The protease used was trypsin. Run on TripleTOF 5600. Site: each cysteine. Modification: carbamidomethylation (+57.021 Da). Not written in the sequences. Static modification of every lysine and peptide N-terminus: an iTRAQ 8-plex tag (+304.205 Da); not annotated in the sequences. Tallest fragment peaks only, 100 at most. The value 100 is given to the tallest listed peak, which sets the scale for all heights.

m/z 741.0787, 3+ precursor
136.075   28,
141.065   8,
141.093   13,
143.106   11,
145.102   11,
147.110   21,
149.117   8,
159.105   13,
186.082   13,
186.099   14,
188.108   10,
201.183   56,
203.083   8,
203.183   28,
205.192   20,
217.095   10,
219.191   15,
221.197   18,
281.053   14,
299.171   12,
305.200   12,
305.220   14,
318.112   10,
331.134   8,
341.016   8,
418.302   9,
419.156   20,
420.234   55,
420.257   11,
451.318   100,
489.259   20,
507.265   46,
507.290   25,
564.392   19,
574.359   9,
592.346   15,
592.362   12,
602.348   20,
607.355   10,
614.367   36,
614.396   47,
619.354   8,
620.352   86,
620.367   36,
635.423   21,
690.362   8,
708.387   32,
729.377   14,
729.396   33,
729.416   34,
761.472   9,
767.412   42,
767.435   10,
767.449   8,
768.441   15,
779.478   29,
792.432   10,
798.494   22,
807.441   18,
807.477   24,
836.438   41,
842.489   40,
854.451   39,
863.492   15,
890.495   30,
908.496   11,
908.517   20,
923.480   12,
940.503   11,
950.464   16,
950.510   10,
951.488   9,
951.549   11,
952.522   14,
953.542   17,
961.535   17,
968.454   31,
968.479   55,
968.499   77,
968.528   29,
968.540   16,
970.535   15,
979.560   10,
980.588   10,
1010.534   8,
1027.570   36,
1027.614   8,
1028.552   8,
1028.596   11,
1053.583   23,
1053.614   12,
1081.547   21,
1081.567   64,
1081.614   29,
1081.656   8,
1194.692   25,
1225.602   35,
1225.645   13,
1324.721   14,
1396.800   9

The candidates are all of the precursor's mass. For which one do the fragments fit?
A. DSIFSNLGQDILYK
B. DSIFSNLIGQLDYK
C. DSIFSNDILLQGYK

Answer: B
Looking at matched b and y ions, we get 8 for A, 12 for B and 7 for C.

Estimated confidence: near certain, 99%
Identified fragments: y1 (451.318), b3 (620.352), b6 (968.499), b7 (1081.567), b1 (420.234), b2 (507.265), b5-18 (836.438), y4 (842.489), b5 (854.451), y2 (614.367), y6 (1027.570), y3 (729.416), Imm-Y (136.075), a7 (1053.583), b2-18 (489.259), b3-18 (602.348), y5-17 (953.542), y5 (970.535), y5-18 (952.522), a3 (592.362), int. IGQ (299.171), a6 (940.503), b4 (767.435), y11-18^2 (792.432), b6-17 (951.488), y6-17 (1010.534)